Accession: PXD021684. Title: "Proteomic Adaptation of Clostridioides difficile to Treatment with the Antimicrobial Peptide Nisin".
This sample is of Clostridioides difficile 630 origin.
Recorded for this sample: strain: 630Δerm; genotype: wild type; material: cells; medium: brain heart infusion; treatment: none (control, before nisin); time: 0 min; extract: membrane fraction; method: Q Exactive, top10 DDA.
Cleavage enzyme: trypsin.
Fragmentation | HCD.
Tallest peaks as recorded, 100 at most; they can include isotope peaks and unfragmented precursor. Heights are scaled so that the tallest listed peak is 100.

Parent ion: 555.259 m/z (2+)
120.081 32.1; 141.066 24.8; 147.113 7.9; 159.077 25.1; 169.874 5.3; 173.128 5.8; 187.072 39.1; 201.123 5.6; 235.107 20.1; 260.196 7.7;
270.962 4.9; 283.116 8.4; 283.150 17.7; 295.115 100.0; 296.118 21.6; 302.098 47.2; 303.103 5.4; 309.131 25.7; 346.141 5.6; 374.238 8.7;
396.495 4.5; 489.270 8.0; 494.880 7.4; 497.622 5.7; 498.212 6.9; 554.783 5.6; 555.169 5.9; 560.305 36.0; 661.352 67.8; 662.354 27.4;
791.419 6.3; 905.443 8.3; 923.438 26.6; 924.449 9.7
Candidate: ADDFTADNLK, 99%
Backbone bonds with an ion: 8 of 9 | Protein: Flagellar protein FliL (fliL, Q18D03) | Protein's organism: Clostridioides difficile | Precursor neutral mass: 1108.503 Da | Residues whose order the peaks leave open: A1-D2
Peaks accounted for: 661.352 is y6; 302.098 is b3; 187.072 is b2; 560.305 is y5; 120.081 is immonium F; 662.354 is y6 iso1; 923.438 is y8; 159.077 is a2; 924.449 is y8 iso1; 374.238 is y3; 905.443 is y8-H2O; 489.270 is y4; 147.113 is y1; 260.196 is y2; 303.103 is b3 iso1